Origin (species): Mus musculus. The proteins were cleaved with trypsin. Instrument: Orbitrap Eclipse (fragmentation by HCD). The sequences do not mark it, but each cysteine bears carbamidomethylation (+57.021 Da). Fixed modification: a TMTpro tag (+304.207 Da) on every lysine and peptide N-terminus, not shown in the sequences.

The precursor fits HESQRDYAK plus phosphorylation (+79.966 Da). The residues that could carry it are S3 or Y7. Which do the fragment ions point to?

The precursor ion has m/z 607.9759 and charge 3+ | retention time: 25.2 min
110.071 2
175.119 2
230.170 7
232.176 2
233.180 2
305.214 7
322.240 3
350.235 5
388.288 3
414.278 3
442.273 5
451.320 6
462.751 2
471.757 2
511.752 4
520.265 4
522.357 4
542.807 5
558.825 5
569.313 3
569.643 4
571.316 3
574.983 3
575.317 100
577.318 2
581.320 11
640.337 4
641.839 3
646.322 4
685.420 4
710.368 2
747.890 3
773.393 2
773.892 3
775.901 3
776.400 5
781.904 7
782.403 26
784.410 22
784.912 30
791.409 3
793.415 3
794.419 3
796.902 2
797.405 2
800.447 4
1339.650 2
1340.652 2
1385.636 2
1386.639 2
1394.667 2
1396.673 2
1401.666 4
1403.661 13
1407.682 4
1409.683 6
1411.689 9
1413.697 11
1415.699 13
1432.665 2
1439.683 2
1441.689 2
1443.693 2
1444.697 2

The peptide is HES(ph)QRDYAK, with the modification on S3. Checked against y6 2+ at 542.807, y3 at 685.420 and y4 at 800.447: S3 fits, no fit for Y7.

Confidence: confident, 99%
Ion assignments: 110.071 immonium H | 305.214 intact tag | 414.278 a1 | 442.273 b1 | 451.320 y1 | 462.751 b5-H3PO4 2+ | 520.265 b6-H3PO4 2+ | 522.357 y2 | 542.807 y6 2+ | 571.316 b2 | 575.317 precursor-H3PO4 3+ | 577.318 y7-H3PO4 2+ | 640.337 b3-H3PO4 | 641.839 y8-H3PO4 2+ | 685.420 y3 | 800.447 y4